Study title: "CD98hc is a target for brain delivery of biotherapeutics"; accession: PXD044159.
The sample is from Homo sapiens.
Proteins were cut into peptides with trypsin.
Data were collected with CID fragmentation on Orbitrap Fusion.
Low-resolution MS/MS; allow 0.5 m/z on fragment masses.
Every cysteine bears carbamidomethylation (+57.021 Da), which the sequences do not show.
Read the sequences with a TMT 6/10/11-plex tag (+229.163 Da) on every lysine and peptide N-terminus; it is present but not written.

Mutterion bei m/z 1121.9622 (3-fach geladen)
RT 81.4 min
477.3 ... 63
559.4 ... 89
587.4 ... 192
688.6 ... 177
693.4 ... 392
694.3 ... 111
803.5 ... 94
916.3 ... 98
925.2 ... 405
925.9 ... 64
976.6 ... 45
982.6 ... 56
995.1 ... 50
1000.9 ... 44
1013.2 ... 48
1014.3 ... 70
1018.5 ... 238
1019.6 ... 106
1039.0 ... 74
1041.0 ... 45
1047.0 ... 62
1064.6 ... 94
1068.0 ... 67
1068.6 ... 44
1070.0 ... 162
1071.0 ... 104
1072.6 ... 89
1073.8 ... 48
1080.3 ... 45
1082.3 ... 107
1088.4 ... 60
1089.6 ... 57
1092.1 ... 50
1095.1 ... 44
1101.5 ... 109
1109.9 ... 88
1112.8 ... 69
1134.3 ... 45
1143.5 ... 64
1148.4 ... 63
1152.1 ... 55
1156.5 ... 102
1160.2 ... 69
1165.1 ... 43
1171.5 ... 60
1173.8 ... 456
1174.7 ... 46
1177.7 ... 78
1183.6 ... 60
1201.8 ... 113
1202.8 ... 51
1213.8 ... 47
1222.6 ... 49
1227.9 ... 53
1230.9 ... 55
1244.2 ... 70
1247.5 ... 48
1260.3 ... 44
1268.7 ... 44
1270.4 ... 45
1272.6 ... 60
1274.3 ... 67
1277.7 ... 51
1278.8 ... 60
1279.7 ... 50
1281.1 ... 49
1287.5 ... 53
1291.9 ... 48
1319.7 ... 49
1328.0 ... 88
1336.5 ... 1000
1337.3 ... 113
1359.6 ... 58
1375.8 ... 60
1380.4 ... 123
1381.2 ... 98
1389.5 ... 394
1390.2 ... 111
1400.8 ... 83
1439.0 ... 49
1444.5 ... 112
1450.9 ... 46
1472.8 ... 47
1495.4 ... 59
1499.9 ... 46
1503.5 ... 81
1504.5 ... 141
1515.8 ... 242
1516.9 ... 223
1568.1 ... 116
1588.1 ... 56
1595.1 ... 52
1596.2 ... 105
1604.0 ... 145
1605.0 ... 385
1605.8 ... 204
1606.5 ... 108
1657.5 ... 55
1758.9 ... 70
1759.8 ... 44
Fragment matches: 477.3 is y2 +TK | 693.4 is y4 +SE | 1018.5 is y7 +PID | 1375.8 is y8 +K | 688.6 is y8++ | 803.5 is y10++ +TE | 925.2 is y12++ +NE | 982.6 is y13++ +D | 1082.3 is y15++ +AQ | 1389.5 is y20++ | 587.4 is b1 +K | 1201.8 is b6 | 1400.8 is b8 +AQ | 1515.8 is b9 +D | 1758.9 is b11 +NE | 995.1 is b13++ +TE | 1173.8 is b14++ +K | 1278.8 is b16++ +PI | 1336.5 is b17++ +D | 1444.5 is b19++ +SE | 559.4 is a1 | 694.3 is y4 13C | 1019.6 is y7 13C | 1202.8 is b6 13C | 1516.9 is b9 13C | 1759.8 is b11 13C
Ranking:
1. KPYQLIAQDNETEKPIDSETK	secure
PTMs: only the fixed ones
Calculated monoisotopic mass: 3362.8745 Da
From protein: Excitatory amino acid transporter 1 (SLC1A3, P43003)
Position in protein: 521-541
Organism: Homo sapiens
Observed mass: 3362.865 Da
Order not shown by the fragments: P2-I6, A7-Q8, N10-E11, T12-E13, P15-I16, S18-E19, T20-K21